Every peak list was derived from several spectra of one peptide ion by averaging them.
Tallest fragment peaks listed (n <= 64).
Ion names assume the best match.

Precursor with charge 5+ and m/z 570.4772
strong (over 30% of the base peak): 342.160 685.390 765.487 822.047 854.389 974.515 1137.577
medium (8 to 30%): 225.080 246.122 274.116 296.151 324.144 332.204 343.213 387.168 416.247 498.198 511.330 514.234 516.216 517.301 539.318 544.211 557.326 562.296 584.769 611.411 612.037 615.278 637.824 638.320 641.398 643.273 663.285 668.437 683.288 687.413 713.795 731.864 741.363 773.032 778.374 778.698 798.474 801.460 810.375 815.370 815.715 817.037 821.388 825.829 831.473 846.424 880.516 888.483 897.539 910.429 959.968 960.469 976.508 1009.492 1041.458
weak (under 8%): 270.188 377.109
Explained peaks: a2 (246.12); b2 (274.12); y6^2 (343.21); y4 (416.25); y11^2 (637.82); y11^2 M+1 (638.32); y13^2 (731.86); y21^3 (778.37); y21^3 M+1 (778.70); y22^3 (821.39); y16^2 (910.43); y17^2 (959.97); y9 (974.52); y10 (1137.58)
Candidate: IC[Carbamidomethyl]LEGGYHVLDESTHYSSDLRPTAK
ID confidence: probable, 90%
Backbone bonds with an ion: 11 of 24; Residues whose order the peaks leave open: I1-C2, G5-H8, L10-E12, S13-T14, S17-D19, L20-R21, P22-K25

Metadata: Material from Zea mays was analysed. Fragmentation | CID.